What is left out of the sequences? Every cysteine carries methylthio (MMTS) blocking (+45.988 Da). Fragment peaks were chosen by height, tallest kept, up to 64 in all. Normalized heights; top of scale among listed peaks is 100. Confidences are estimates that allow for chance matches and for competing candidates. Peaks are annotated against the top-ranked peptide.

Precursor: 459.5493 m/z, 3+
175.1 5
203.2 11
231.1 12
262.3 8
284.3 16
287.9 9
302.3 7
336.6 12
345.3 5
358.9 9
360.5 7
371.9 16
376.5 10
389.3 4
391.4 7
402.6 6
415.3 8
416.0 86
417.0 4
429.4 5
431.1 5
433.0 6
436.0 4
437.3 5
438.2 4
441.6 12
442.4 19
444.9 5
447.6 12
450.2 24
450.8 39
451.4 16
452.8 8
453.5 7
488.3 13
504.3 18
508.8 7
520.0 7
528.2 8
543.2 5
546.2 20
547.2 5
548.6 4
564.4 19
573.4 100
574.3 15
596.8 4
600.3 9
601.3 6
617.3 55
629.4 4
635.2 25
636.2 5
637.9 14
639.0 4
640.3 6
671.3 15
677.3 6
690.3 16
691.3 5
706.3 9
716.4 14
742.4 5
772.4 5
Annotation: 175.1 -> y1 +R, 635.2 -> y5, 706.3 -> y6 +A, 389.3 -> y7 2+ +A, 596.8 -> y11 2+, 600.3 -> b6, 671.3 -> b7 +A, 336.6 -> b7 2+, 742.4 -> b8 +A, 371.9 -> b8 2+, 617.3 -> y5-H2O, 636.2 -> y5 isotope
Candidate peptides:
* LAEASQAADESER (0.99)
Modified residues: none; Formula: C54H89N17O25; Matched intensity: 19%; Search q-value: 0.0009; Measured neutral mass: 1375.626 Da; Stretches of unproven order: L1-A2, E3-Q6, D9-E12

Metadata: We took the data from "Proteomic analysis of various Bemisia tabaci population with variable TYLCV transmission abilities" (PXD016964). Organism of origin: Bemisia tabaci. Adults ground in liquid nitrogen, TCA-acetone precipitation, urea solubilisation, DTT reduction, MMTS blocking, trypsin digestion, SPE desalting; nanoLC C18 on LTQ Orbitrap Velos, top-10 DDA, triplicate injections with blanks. Experimental condition: material: whole adult insects; medium: cotton seedlings. For digestion, trypsin was used. Instrument used: LTQ Orbitrap Velos. Fragment m/z values are accurate only to about 0.5.